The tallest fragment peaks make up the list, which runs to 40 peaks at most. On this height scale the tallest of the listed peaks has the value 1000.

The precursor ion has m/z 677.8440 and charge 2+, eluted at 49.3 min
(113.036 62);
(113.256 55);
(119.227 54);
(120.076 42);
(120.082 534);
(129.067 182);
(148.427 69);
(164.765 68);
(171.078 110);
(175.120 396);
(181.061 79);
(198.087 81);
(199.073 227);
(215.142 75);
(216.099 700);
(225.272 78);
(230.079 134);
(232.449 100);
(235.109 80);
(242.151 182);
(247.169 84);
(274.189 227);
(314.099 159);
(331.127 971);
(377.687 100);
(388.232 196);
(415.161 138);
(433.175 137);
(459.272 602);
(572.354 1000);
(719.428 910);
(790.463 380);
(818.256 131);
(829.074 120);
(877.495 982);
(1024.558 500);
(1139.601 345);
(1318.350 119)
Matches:
#1 TNN(+0.98)FSAFLANVR [99%]
Precursor error: +4.2 ppm
Matched intensity: 81%
Bond coverage: 10 of 11
Protein match: Kinetochore protein Spc25 (SPC25, Q9HBM1)
Taxon: Homo sapiens
Observed mass: 1353.673 Da
Order not fixed by the main ion series: T1-N2
Marked peaks: 175.120 (y1); 274.189 (y2); 388.232 (y3); 459.272 (y4); 572.354 (y5); 719.428 (y6); 790.463 (y7); 877.495 (y8); 1024.558 (y9); 1139.601 (y10); 216.099 (b2); 331.127 (b3); 198.087 (b2-H2O); 199.073 (b2-NH3); 314.099 (b3-NH3); 230.079 (internal NN(+0.98)); 235.109 (internal FS); 120.082 (F immonium)

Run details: The sample material stems from Homo sapiens. Cleaved with trypsin. Ions fragmented via HCD.